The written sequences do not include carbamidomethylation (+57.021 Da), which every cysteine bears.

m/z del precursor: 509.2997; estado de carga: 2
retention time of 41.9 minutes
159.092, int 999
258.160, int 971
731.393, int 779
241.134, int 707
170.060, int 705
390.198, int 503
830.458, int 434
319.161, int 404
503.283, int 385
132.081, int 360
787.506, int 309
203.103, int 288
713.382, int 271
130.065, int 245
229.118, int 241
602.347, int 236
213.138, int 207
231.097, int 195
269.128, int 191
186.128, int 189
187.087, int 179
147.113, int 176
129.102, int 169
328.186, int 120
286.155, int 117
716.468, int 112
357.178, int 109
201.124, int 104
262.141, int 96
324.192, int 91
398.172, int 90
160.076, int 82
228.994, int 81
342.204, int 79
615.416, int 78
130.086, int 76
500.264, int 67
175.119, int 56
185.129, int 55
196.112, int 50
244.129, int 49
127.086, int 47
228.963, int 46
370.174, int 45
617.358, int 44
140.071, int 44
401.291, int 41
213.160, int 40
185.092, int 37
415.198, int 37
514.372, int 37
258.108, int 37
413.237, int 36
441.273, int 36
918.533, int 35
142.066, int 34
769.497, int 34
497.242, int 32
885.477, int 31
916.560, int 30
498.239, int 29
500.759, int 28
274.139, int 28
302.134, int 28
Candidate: TEATTLILR
Probability: 0.90
Calculated mass: 1016.5866 Da
Precursor error: -1.7 ppm
Bonds covered: 6 of 8
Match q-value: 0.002
Termini: one end was not made by the enzyme
Residues whose order the peaks leave open: T1-E2
Peak identities: 175.119: y1 | 401.291: y3 | 514.372: y4 | 615.416: y5 | 716.468: y6 | 787.506: y7 | 231.097: b2 | 302.134: b3 | 769.497: y7-H2O | 203.103: a2 | 274.139: a3

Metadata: Conditions of this sample: organism: Metallosphaera javensis; material: whole cells; treatment: none (host monoculture). The peptides come from proteins digested with trypsin. Which instrument and fragmentation? Orbitrap Exploris 480 and HCD.